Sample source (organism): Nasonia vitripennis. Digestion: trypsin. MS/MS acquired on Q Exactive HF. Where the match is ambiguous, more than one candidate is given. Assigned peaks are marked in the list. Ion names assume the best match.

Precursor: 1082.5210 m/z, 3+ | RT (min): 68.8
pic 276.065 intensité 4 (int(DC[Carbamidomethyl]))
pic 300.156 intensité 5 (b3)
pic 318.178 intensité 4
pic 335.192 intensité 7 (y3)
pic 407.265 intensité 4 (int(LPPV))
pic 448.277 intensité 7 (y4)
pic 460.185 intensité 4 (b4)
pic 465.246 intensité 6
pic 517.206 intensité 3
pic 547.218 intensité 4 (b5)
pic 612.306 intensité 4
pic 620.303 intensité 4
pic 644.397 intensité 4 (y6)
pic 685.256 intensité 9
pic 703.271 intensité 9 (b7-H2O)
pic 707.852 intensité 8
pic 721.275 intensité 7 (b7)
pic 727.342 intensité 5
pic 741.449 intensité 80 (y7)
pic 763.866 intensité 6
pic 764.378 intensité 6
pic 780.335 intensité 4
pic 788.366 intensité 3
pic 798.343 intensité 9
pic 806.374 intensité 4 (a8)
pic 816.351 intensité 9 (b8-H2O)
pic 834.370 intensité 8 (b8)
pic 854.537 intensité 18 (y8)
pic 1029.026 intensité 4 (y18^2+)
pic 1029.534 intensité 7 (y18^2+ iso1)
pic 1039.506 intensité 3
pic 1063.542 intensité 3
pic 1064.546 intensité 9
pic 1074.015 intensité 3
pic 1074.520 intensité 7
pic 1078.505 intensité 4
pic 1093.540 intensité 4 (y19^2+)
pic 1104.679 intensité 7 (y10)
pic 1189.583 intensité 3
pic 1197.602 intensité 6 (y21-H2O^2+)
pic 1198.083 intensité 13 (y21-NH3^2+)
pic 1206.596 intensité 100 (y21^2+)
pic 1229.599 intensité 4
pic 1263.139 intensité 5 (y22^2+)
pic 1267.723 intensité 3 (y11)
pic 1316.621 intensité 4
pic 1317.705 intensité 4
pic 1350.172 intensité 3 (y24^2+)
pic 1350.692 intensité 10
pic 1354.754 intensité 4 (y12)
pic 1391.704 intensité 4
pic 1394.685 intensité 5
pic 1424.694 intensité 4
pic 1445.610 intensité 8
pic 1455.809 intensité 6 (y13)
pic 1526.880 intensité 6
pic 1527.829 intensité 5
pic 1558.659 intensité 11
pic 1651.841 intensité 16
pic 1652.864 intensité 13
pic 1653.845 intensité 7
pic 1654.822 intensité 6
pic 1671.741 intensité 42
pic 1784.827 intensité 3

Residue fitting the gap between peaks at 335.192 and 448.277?
The spacing of 113.085 matches leucine or isoleucine (L/I), whose residue mass is 113.084.

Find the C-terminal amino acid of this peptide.
K, that is, lysine.

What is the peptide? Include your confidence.
LADC[Carbamidomethyl]SSSIPEEC[Carbamidomethyl]NQQATSYHILPPVISTK [99%]

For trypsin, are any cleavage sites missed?
No, none.